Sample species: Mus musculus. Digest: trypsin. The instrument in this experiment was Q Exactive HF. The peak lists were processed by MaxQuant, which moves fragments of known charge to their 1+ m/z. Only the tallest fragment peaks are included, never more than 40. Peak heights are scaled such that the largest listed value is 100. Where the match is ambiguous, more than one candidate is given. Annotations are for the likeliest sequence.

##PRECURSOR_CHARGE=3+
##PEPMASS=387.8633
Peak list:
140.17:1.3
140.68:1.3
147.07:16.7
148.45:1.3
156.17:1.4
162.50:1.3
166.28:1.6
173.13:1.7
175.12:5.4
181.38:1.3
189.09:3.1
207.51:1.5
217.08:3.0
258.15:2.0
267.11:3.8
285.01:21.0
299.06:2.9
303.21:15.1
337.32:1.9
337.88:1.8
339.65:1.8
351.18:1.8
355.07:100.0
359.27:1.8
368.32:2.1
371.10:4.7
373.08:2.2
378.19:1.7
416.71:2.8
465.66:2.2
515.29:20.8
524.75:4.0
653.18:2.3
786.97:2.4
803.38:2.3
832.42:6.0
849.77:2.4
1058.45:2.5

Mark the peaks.
y1+ (175.12), y2+ (303.21), y4+ (515.29), y4++ (258.15), y7+ (832.42), y7++ (416.71), y9++ (524.75), a2+ (173.13)

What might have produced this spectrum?
LSETTDPDKR
Estimated probability: 99%

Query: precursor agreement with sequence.
The error is +0.6 ppm, given a calculated m/z of 387.8631.

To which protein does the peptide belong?
Cysteine--tRNA ligase, cytoplasmic (Cars1, Q9ER72), residues 223 to 232.

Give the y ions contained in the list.
y1, y2, y4, y7 and y9.

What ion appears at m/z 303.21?
Assignment for m/z 303.21: y2+, i.e. the last 2 residues (KR), charge 1+.